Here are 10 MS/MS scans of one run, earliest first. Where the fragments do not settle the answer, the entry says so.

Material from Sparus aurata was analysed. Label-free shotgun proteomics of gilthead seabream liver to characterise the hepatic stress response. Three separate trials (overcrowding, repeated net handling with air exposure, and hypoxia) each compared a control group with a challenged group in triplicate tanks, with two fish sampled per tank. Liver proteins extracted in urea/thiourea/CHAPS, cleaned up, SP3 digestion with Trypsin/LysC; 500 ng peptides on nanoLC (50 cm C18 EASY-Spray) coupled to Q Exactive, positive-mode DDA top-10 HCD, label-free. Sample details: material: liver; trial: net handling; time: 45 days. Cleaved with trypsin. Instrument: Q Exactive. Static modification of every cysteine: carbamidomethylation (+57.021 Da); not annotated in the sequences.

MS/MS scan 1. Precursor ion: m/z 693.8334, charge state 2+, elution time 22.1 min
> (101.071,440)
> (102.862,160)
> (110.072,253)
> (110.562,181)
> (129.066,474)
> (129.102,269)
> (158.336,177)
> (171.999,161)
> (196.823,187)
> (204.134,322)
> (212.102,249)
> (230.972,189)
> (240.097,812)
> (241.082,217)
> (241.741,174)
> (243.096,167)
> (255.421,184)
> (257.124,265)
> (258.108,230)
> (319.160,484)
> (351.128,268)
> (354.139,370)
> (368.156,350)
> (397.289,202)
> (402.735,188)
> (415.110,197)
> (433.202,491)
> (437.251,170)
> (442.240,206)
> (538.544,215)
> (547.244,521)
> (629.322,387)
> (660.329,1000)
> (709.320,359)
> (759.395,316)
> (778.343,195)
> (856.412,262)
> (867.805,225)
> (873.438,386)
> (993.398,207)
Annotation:
y2 +GK	204.134
y3 +N(+0.98)	319.160
y4 +N	433.202
y5 +N	547.244
y6 +L	660.329
y7 +V	759.395
y8 +N	873.438
b2 +EQ	258.108
y1-H2O	129.102
y8-NH3	856.412
b2-H2O	240.097
b2-NH3	241.082
b3-H2O	368.156
b6-H2O	709.320
int. QQ	257.124
imm Q	101.071
Interpretation: EQQQNVLNNN(+0.98)GK
Chance of being right: 0.98
Chemical formula: C55H91N19O23 | Intensity explained: 56% | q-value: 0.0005

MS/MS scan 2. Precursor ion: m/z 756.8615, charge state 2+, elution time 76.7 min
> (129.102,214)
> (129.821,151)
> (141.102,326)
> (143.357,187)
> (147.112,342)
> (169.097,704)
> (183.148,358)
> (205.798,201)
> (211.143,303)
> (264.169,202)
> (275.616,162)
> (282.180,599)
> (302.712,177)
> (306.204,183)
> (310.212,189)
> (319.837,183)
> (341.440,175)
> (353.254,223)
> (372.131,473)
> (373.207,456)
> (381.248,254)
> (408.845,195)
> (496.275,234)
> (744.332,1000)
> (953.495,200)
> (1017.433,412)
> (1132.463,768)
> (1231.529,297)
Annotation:
y1 +K	147.112
y3 +PE	373.207
y6 +PCN	744.332
y8 +SW	1017.433
y9 +N(+0.98)	1132.463
y10 +V	1231.529
b2 +AP	169.097
b3 +L	282.180
b4 +V	381.248
b5 +N(+0.98)	496.275
y1-H2O	129.102
b3-H2O	264.169
a2	141.102
a4	353.254
int. PL-CO	183.148
int. PL	211.143
int. PLV	310.212
int. PCN	372.131
Interpretation: APLVN(+0.98)SWPCNPEK
Chance of being right: 0.99
Chemical formula: C67H101N17O21S | Intensity explained: 80% | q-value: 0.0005

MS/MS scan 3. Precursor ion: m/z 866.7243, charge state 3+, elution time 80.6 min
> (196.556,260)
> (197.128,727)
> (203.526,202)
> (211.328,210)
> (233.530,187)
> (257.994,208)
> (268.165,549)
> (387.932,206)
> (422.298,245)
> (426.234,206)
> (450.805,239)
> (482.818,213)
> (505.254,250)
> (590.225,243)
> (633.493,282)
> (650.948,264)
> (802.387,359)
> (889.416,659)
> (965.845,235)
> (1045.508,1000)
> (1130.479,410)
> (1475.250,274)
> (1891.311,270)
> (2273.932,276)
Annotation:
y4	505.254
y7 +PAE	802.387
y8 +S	889.416
y10 +GV	1045.508
y21^2	1130.479
b2 +PV	197.128
b3 +A	268.165
b5 +AS	426.234
Interpretation: PVAASMCIGPEGDMHGVSPAECAVR
Chance of being right: 0.90
Chemical formula: C106H172N32O36S4 | Intensity explained: 52% | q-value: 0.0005

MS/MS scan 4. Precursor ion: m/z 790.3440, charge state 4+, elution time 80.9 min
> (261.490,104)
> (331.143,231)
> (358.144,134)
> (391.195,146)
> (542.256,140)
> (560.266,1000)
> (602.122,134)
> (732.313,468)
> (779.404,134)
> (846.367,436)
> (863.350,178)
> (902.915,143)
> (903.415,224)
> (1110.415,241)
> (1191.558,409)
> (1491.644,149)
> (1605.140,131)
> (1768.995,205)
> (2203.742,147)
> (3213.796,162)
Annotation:
y6	560.266
y8 +GD	732.313
y9 +M	863.350
y11 +SC	1110.415
b3 +CGL	331.143
b16^2	846.367
b17^2 +I	902.915
y6-H2O	542.256
y8-NH3^2	358.144
b17^2 M+1	903.415
Interpretation: CGLANPHTTHCLGSGQIMISCMGDPSGN(+0.98)GK
Chance of being right: 0.55

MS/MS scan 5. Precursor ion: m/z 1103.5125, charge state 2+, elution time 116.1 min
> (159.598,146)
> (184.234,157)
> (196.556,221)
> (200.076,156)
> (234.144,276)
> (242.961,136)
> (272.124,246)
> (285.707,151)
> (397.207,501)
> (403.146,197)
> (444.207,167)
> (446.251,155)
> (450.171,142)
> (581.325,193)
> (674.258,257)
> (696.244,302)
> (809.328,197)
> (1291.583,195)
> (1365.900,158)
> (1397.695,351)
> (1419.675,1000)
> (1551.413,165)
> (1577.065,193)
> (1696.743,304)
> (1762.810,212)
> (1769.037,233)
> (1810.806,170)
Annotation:
y2 +SK	234.144
y3 +Y	397.207
y5 +AI	581.325
y13	1397.695
y16 +D(+21.98)DI	1762.810
b3 +AAE	272.124
b5 +AT	444.207
b7 +D(+21.98)D	696.244
b8 +I	809.328
b17	1696.743
Interpretation: AAEATDDIPYAIAADDAIYSK plus a sodium ion in place of a proton (+21.982 Da), site not determined
Chance of being right: 0.40

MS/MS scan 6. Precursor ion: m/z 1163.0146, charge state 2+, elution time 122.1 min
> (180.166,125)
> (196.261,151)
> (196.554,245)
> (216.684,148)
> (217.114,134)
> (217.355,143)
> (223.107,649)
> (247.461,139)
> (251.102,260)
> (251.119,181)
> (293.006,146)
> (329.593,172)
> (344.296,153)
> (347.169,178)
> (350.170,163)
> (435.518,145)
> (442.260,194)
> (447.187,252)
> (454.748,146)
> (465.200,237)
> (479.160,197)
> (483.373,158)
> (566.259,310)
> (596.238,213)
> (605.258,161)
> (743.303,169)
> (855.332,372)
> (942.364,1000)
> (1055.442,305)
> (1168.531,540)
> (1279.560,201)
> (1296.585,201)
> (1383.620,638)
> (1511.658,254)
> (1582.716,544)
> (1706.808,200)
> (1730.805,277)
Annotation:
y5	566.259
y7 +CE	855.332
y8 +S	942.364
y9 +L	1055.442
y10 +L	1168.531
y11 +Q	1296.585
y12 +S	1383.620
y14 +AQ	1582.716
b2 +SY	251.102
b3 +V	350.170
b4 +D	465.200
b5 +M	596.238
b6 +F	743.303
y11-NH3	1279.560
b4-H2O	447.187
a2	223.107
int. FAQ	347.169
Interpretation: SYVDMFAQSQLLSCETSCAK
Chance of being right: 0.75

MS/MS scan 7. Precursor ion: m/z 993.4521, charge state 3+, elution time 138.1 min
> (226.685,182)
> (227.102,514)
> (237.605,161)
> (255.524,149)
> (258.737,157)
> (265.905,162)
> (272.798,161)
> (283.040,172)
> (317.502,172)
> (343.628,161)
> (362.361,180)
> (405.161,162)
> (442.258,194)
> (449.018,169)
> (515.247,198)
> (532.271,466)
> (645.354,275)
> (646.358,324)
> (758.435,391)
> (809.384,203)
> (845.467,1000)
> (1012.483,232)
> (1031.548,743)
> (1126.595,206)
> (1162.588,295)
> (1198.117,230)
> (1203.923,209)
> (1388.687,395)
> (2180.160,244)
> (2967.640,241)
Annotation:
y4	532.271
y5 +L	645.354
y6 +L	758.435
y7 +S	845.467
y8 +W	1031.548
y9 +M	1162.588
y11 +PE	1388.687
y4-NH3	515.247
int. PE	227.102
int. MWS	405.161
Interpretation: SSAGGWTGQESLAQDDPEMWSLLQQEK
Chance of being right: 0.90
Chemical formula: C127H192N34O47S | Intensity explained: 53% | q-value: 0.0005 | Termini: one end was not made by the enzyme

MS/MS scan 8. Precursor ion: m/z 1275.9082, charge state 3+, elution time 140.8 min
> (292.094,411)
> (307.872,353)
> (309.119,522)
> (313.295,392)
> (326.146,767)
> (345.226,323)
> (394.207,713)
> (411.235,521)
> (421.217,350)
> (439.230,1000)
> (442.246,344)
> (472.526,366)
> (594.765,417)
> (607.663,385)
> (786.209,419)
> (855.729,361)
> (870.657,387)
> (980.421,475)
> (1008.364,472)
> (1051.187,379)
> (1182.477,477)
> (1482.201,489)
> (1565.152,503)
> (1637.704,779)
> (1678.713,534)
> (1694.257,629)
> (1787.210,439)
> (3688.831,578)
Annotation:
y11	1182.477
y30^2	1637.704
y31^2 +I	1694.257
b3 +NPN	326.146
b4 +I	439.230
b3-NH3	309.119
b4-H2O	421.217
a4	411.235
Interpretation: NPNIIFADADMDLAVEQAHQGVFFN(+0.98)AGQCCTAGSR
Chance of being right: 0.40
Runners-up: NPNIIFADADMDLAVEQAHQGVFFNAGQ(+0.98)CCTAGSR - 0.10

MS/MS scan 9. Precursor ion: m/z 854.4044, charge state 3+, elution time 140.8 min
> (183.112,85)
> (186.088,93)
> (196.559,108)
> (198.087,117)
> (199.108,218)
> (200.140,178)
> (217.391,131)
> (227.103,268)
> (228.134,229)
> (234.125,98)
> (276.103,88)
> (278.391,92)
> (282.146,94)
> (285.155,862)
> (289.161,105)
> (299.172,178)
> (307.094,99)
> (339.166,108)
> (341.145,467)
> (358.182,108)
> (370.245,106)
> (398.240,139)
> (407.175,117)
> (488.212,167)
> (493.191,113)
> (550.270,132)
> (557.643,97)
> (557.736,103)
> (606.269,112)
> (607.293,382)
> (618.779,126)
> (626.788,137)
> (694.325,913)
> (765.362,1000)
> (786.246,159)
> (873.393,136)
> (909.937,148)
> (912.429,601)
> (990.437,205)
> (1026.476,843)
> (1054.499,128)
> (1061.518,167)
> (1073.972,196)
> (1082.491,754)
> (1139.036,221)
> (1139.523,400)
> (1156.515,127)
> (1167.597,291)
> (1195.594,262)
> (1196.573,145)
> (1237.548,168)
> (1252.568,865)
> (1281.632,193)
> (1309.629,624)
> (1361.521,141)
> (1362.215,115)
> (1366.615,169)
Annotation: -
Interpretation: no peptide assigned

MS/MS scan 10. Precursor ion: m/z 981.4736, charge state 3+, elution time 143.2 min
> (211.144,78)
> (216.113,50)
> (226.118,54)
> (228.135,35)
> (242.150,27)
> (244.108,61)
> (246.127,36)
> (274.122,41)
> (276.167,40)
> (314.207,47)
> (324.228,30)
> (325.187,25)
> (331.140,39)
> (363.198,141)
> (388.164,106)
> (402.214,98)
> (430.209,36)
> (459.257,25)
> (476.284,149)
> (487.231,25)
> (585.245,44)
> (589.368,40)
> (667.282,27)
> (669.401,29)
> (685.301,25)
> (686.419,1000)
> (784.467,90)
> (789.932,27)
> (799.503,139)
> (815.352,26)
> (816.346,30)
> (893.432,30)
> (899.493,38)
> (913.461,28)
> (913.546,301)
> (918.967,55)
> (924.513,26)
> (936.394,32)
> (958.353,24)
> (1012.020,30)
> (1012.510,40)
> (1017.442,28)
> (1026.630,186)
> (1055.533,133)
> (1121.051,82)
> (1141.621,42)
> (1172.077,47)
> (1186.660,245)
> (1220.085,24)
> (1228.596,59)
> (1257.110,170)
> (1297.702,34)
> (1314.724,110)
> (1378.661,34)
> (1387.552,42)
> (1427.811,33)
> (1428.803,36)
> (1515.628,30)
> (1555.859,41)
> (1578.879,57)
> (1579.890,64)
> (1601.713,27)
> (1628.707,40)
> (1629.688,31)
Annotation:
y2 +TR	276.167
y3 +S	363.198
y4 +L	476.284
y5 +I	589.368
y6 +P	686.419
y7 +I	799.503
y8 +N	913.546
y9 +L	1026.630
y10 +C	1186.660
y11 +Q	1314.724
y12 +L	1427.811
y13 +Q	1555.859
y16^2 +SGD(+21.98)	918.967
y18^2 +SV	1012.020
y19^2 +S	1055.533
y20^2 +M	1121.051
y22^2 +NT	1228.596
y23^2 +G	1257.110
y25^2 +GW	1378.661
b4	430.209
b5 +G	487.231
b14	1387.552
b15 +Q	1515.628
b16 +L	1628.707
y4-NH3	459.257
y11-NH3	1297.702
y22-NH3^2	1220.085
b3-H2O	226.118
b7-NH3	685.301
b8-H2O	815.352
a4	402.214
int. IP	211.144
int. GW-CO	216.113
int. LN	228.135
int. QL	242.150
int. GW	244.108
int. CL-CO	246.127
int. CL	274.122
int. ILS	314.207
int. IPI	324.228
int. NIP	325.187
int. SGW	331.140
int. CLN	388.164
y12 M+1	1428.803
Interpretation: VSGWGNTMSSVSGDQLQCLNIPILSTR, carrying a sodium ion in place of a proton (+21.982 Da) at an undetermined site
Chance of being right: 0.90